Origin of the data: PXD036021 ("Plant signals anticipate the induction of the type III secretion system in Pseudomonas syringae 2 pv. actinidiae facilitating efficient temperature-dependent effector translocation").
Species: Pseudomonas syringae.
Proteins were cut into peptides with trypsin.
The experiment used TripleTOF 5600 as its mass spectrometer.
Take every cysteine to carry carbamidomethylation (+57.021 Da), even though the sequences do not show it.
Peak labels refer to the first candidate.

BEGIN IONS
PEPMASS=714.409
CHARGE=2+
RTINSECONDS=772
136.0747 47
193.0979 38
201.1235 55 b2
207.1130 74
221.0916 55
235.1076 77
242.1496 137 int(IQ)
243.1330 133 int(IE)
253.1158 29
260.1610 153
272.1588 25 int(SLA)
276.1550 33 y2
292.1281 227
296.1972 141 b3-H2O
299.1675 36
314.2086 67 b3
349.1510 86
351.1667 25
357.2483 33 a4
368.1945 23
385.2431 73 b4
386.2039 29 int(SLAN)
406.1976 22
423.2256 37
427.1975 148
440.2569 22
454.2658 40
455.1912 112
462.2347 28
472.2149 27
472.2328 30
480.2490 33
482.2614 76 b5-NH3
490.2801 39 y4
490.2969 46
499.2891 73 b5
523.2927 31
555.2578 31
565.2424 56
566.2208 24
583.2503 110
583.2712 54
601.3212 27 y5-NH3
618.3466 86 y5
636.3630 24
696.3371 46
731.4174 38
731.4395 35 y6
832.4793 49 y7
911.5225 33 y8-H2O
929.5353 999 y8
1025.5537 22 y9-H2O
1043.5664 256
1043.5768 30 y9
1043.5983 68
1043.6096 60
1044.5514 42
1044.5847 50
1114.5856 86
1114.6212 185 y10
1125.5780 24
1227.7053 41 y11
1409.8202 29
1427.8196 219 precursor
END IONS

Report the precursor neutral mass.
First m/z − 1.00728, then × 2: 1426.803 Da.

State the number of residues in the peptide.
Length: 13 residues.

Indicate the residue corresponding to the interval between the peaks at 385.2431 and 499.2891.
The gap comes to 114.0460. The residue that fits is asparagine (N), residue mass 114.0429.

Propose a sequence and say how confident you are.
LSLANPTIQTIEK
Conf.: 0.99
Alternatives: none close

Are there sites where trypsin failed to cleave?
No.

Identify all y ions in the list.
y2, y4, y5, y6, y7, y8, y9, y10 and y11.

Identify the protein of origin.
Spermidine/putrescine transport system substrate-binding protein (SAMN05444505_10766, A0AB37ZNX8), residues 212 to 224 (shared; other genes: 4).

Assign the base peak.
For m/z 929.5353, the assignment is y8: the last 8 residues (PTIQTIEK), charge 1+.